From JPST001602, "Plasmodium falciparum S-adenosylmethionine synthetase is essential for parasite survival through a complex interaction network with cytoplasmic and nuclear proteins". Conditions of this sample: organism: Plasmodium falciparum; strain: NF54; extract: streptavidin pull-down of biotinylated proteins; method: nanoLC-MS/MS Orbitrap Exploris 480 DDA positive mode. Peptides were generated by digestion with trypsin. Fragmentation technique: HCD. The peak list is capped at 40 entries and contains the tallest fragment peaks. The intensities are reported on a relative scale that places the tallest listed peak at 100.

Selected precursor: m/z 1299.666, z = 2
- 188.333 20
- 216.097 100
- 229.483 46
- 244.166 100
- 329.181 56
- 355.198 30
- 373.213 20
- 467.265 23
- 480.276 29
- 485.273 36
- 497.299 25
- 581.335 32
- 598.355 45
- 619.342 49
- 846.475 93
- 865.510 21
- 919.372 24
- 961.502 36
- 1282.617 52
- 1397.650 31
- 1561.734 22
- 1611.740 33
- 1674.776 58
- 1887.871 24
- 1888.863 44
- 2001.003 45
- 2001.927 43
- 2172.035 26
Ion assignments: 216.097 is b2, 244.166 is y2, 329.181 is b3, 355.198 is y3-H2O, 373.213 is y3, 467.265 is b5-H2O, 485.273 is b5, 581.335 is b6-NH3, 598.355 is b6, 619.342 is y5, 846.475 is y8, 961.502 is y9, 1282.617 is y12, 1397.650 is y13, 1674.776 is y15, 1887.871 is y17, 1888.863 is y17 iso1
Shortlist:
* TNIVGILNVNYDSFSDGGIFVEPK: confident
PTMs: none
Elemental formula: C118H180N28O38
Calculated mass: 2597.3013 Da
Measured neutral mass: 2597.317 Da